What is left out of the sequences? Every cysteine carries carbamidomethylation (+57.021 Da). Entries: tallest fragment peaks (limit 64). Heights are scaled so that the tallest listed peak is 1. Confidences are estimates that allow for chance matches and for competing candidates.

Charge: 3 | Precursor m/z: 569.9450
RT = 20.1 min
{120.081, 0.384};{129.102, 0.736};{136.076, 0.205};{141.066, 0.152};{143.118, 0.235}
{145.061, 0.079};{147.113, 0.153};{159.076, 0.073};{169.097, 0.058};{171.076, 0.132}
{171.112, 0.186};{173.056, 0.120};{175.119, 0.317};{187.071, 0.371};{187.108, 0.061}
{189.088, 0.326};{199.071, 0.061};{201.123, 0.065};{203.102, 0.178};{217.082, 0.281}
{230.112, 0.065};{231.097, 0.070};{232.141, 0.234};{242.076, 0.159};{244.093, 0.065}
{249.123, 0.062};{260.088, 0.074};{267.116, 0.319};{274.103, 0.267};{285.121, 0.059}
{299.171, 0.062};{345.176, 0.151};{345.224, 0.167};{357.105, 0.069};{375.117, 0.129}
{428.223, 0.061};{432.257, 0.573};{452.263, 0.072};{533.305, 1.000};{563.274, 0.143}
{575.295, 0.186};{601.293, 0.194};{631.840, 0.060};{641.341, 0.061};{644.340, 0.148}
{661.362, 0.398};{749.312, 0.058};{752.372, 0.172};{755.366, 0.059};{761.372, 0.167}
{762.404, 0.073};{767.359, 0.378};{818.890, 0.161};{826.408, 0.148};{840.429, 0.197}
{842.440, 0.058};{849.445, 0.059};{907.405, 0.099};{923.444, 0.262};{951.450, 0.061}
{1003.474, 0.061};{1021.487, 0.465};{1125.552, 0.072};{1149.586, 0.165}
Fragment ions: 175.119 is y1 +R | 232.141 is y2 +G | 345.224 is y3 +L | 432.257 is y4 +S | 533.305 is y5 +T | 661.362 is y6 +Q | 762.404 is y7 +T | 849.445 is y8 +S | 1021.487 is y10 +GD | 1149.586 is y11 +K | 575.295 is y11++ | 631.840 is y12++ +I | 761.372 is y15++ +GSD | 818.890 is y16++ +N(deam) | 187.071 is b2 +AN(deam) | 244.093 is b3 +G | 767.359 is b16++ | 644.340 is y6-NH3 | 1003.474 is y10-H2O | 752.372 is y15-H2O++ | 159.076 is a2 | 143.118 is int(LG-CO) | 145.061 is int(GS) | 171.076 is int(ST-H2O) | 171.112 is int(LG) | 173.056 is int(N(deam)G) | 189.088 is int(ST) | 201.123 is int(SL) | 230.112 is int(TQ) | 242.076 is int(N(deam)GS-H2O) | 260.088 is int(N(deam)GS) | 375.117 is int(N(deam)GSD)
Putative peptide: AN(deam)GSDIKGDSTQTSLGR, 99%
Mods: deamidation on N2
Monoisotopic mass: 1706.8071 Da
Mass error: +3.5 ppm
Share of listed intensity explained: 58%
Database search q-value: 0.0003
Organism: Myxococcus xanthus
Neutral mass: 1706.813 Da
Order taken from the database: S4-D5, G8-D9

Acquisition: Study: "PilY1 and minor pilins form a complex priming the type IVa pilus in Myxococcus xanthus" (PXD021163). Species: Myxococcus xanthus DK 1622. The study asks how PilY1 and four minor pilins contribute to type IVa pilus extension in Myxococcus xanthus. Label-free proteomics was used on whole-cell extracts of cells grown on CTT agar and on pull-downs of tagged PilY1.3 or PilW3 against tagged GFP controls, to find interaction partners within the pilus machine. Sample conditions: strain: DK1622 derivative. Proteins were cut into peptides with trypsin. Data acquired on Q Exactive.